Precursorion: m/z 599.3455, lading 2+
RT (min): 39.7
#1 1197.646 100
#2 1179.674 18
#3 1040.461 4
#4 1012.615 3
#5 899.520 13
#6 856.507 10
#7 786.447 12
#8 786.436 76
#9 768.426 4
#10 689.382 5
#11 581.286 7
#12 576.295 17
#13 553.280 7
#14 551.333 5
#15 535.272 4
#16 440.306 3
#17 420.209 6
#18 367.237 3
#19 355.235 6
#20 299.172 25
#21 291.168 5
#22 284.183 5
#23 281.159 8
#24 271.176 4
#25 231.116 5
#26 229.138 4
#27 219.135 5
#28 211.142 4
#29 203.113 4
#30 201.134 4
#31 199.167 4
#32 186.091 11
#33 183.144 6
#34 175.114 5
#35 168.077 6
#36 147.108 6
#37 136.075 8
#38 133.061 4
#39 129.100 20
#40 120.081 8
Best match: QGLLPIGVEGSK
ID confidence: medium
Not ruled out: QGLLPLGVEGSK (very low)
Marked peaks (best match):
ion	m/z
y3 +GSK	291.168
y4 +E	420.209
y6 +GV	576.295
y7 +I	689.382
y8 +P	786.436
y9 +L	899.520
y10 +L	1012.615
b2 +QG	186.091
b3 +L	299.172
y8-H2O	768.426
b2-H2O	168.077
b3-H2O	281.159
a3	271.176
internal-LP	211.142
internal-PIGV	367.237

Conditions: Peptides were generated by digestion with trypsin.